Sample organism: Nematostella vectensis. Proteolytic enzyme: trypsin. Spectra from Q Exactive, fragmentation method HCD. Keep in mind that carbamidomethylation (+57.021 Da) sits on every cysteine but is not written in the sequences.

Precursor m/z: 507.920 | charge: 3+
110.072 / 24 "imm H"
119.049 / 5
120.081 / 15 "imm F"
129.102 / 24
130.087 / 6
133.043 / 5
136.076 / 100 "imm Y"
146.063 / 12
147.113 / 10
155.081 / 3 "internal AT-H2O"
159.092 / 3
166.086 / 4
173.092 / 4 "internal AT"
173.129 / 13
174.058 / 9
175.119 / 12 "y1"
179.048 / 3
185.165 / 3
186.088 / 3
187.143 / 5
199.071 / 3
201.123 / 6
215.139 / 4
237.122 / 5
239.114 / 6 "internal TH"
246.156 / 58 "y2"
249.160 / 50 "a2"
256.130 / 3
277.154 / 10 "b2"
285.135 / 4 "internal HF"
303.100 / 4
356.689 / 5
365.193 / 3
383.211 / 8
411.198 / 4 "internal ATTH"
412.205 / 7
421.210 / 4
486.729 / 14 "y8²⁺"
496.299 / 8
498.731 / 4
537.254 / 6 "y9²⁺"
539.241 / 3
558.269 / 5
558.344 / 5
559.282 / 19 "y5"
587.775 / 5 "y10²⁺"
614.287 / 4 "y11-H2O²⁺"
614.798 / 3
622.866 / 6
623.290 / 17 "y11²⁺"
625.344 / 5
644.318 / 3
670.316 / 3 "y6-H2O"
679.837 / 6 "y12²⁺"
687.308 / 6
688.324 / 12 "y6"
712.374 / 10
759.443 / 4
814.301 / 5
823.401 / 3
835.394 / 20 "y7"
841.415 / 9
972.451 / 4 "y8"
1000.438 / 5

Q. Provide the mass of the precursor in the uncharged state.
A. Mass (neutral) 1520.738 Da, computed as (m/z − 1.00728) × 3.

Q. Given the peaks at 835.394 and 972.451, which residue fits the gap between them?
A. The gap amounts to 137.057; the matching residue is histidine (H) at residue mass 137.059.

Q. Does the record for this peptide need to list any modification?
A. Negative.

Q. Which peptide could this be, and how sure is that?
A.
- YLATTHFEPTDAR [probable, 90%]

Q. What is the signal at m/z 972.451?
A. m/z 972.451, ion y8, the last 8 residues (HFEPTDAR), charge 1+.